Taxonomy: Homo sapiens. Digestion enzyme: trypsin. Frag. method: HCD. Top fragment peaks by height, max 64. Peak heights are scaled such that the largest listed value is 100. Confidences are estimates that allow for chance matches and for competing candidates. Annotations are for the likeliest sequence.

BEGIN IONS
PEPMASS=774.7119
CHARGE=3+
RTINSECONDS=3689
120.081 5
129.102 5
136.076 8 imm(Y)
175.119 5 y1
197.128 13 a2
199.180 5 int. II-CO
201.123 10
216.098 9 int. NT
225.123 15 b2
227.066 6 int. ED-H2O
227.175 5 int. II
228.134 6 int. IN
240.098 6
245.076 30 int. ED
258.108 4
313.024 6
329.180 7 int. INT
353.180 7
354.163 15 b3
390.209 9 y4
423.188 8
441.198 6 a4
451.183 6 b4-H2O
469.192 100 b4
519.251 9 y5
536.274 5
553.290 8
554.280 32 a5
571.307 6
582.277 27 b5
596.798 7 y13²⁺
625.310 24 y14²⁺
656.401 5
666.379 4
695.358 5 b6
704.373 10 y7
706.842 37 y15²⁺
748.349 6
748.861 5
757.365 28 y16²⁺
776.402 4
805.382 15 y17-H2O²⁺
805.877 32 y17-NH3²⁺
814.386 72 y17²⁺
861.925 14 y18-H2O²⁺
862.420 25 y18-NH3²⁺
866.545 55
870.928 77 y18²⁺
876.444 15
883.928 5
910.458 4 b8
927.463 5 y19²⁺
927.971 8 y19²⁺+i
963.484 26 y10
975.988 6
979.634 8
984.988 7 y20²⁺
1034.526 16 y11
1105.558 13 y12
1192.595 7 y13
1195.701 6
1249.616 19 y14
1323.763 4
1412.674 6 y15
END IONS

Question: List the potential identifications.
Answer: [-17.0265]-QLEDIINTYGSAASTAGKEGSAR
Confidence in the match: 99%

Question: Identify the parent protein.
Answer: Beta-taxilin (TXLNB, Q8N3L3), residues 62 to 84.

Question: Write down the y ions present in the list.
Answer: y1, y4, y5, y7, y10, y11, y12, y13, y14, y15, y16, y17, y18, y19 and y20.

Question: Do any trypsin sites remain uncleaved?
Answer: Uncut after K18; total 1.